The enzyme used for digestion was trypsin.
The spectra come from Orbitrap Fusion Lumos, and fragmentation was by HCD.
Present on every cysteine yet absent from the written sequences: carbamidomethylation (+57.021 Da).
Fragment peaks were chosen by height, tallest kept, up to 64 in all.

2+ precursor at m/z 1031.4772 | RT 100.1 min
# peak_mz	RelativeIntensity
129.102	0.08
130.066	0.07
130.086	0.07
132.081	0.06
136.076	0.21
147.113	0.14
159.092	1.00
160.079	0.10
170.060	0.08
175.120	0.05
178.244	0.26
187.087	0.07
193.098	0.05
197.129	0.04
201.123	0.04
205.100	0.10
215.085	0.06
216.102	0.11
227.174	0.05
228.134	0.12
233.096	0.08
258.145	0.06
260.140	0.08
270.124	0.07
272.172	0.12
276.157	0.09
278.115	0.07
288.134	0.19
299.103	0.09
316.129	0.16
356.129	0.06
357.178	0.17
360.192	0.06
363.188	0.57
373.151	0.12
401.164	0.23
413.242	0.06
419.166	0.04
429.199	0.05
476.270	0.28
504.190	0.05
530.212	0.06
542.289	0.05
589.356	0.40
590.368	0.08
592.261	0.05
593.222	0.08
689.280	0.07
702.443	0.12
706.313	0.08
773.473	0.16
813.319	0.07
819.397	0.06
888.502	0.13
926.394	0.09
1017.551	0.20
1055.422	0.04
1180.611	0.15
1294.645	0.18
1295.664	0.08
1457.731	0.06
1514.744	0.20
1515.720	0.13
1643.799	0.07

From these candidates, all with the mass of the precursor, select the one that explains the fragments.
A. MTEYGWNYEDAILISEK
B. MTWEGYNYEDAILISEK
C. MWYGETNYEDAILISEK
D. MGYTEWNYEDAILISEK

Answer: B, MTWEGYNYEDAILISEK.

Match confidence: 99%
What each peak is:
- 159.092: Imm-W
- 363.188: y3
- 589.356: y5
- 476.270: y4
- 401.164: b3-H2O
- 136.076: Imm-Y
- 1514.744: y13
- 1017.551: y9
- 288.134: internal TW
- 1294.645: y11
- 316.129: internal WE
- 773.473: y7
- 1180.611: y10
- 147.113: y1
- 888.502: y8
- 702.443: y6
- 373.151: internal WEG
- 205.100: a2
- 276.157: y2
- 129.102: y1-H2O
- 260.140: internal TW-CO
- 233.096: b2
- 1643.799: y14
- 270.124: internal TW-H2O
- 278.115: internal YN
- 130.086: y1-NH3
- 215.085: b2-H2O
- 258.145: y2-H2O
- 530.212: b4-H2O
- 1457.731: y12
- 413.242: internal DAIL
- 227.174: internal IL
- 429.199: internal EDAI
- 201.123: internal IS